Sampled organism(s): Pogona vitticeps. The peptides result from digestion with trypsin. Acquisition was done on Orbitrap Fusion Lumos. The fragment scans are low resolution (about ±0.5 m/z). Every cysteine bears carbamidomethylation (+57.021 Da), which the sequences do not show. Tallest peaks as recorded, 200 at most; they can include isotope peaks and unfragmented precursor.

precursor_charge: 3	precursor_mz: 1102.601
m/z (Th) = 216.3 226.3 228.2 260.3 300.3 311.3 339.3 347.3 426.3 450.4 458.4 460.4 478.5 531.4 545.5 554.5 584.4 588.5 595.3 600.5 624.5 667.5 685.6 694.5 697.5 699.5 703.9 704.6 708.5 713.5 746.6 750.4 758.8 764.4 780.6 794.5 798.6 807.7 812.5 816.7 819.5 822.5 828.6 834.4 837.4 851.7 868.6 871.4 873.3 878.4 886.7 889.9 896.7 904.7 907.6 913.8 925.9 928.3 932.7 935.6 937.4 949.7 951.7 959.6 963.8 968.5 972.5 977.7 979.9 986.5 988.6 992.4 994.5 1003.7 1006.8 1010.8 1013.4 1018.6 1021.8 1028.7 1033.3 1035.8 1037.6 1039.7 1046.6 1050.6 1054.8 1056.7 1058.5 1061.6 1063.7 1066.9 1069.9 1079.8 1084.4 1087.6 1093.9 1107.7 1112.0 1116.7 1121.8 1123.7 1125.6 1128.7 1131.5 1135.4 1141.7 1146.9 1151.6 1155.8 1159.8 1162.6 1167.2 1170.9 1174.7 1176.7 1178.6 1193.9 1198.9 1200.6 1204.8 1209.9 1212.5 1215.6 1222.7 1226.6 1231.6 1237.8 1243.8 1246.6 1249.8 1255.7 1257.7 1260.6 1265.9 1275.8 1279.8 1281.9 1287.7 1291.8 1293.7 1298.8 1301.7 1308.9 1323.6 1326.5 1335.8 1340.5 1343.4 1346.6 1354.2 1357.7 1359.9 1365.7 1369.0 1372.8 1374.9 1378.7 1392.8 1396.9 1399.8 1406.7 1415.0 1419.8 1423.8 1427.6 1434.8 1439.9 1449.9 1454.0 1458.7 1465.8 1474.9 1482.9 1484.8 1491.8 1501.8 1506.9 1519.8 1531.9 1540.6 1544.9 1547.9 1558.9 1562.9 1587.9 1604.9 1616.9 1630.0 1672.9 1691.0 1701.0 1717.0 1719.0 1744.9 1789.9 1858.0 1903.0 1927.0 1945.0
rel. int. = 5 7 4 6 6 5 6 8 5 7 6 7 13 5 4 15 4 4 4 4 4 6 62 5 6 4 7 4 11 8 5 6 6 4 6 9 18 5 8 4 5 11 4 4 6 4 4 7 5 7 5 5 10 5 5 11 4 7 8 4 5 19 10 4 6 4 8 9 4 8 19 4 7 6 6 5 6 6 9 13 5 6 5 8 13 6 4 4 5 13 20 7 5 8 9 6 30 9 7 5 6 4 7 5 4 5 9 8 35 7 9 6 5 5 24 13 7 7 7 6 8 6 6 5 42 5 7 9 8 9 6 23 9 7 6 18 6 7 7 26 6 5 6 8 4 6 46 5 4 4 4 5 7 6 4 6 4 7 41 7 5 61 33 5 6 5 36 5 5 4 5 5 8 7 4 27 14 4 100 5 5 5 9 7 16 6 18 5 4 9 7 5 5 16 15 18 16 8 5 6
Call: VQLHPEDLEITKLANGLVIASLENYSPVSR
Conf.: confident
Next best: nothing close
Modifications: none
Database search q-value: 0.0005
Species: Pogona vitticeps
Precursor neutral mass: 3304.781 Da
Stretches of unproven order: V1-Q2, L3-H4, P5-D7, L8-E9, S21-E23, Y25-S26, P27-R30
Ion assignments:
228.2: b2
458.4: y4
708.5: y6
819.5: b7
822.5: y7
1046.6: y9-H2O
1061.6: b9
1151.6: y10
1174.7: b10
1222.7: y11
1257.7: b11-H2O
1275.8: b11
1335.8: y12
1415.0: y26++
1434.8: y13
1547.9: y14
1587.9: b14
1604.9: y15
1719.0: y16
1789.9: y17
1903.0: y18